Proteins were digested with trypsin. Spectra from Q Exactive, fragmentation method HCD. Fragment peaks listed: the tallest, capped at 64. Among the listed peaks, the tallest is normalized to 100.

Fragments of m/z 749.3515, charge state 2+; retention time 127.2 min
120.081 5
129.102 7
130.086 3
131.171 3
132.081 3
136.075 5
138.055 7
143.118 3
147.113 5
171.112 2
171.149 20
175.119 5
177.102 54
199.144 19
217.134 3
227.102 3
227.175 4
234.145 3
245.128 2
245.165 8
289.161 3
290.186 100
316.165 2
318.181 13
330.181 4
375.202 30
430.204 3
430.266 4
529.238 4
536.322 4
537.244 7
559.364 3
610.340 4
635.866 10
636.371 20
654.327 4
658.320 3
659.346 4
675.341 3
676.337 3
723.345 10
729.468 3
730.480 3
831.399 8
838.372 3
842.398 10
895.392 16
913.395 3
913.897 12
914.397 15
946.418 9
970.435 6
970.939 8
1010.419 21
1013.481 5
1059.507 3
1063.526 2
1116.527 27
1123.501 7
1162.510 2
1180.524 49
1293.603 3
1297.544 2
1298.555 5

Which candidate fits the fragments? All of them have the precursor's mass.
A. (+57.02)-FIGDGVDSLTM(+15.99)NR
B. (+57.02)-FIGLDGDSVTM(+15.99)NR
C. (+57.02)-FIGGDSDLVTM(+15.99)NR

Choose B, (+57.02)-FIGLDGDSVTM(+15.99)NR.

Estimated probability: 0.85
Fragment assignments:
| m/z | ion |
|---|---|
| 120.081 | F immonium |
| 143.118 | int(IG-28) |
| 171.112 | int(IG) |
| 175.119 | y1 |
| 177.102 | a1 |
| 289.161 | y2 |
| 290.186 | a2 |
| 318.181 | b2 |
| 375.202 | b3 |
| 537.244 | y4 |
| 659.346 | y6-64 |
| 723.345 | y6 |
| 831.399 | y8-64 |
| 838.372 | y7 |
| 895.392 | y8 |
| 946.418 | y9-64 |
| 1010.419 | y9 |
| 1059.507 | y10-64 |
| 1116.527 | y11-64 |
| 1123.501 | y10 |
| 1162.510 | y11-18 |
| 1180.524 | y11 |
| 1293.603 | y12 |